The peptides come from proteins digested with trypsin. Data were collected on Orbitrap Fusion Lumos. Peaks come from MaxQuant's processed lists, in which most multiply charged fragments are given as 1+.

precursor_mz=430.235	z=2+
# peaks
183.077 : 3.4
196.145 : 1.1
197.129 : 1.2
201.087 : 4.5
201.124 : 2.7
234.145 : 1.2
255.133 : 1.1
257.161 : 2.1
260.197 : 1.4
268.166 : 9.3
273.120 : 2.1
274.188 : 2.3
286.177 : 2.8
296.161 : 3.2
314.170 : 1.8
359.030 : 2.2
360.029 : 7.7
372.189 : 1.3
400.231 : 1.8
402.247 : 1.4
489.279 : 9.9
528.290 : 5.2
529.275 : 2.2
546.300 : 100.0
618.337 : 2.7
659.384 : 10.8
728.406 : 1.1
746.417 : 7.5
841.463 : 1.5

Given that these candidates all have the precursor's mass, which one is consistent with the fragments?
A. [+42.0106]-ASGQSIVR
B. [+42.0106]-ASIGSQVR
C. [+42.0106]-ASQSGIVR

Choice B ([+42.0106]-ASIGSQVR). Matched b and y fragment ions: 4 for A, 8 for B and 4 for C.

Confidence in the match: 99%
Ion assignments: 183.077 b(2)-H2O+, 201.087 b(2)+, 201.124 int. SI, 257.161 y(2)-NH3+, 273.120 int. GSQ, 274.188 y(2)+, 286.177 a(3)+, 296.161 b(3)-H2O+, 314.170 b(3)+, 372.189 int. GSQV, 402.247 y(3)+, 489.279 y(4)+, 528.290 y(5)-H2O+, 529.275 y(5)-NH3+, 546.300 y(5)+, 659.384 y(6)+, 728.406 y(7)-H2O+, 746.417 y(7)+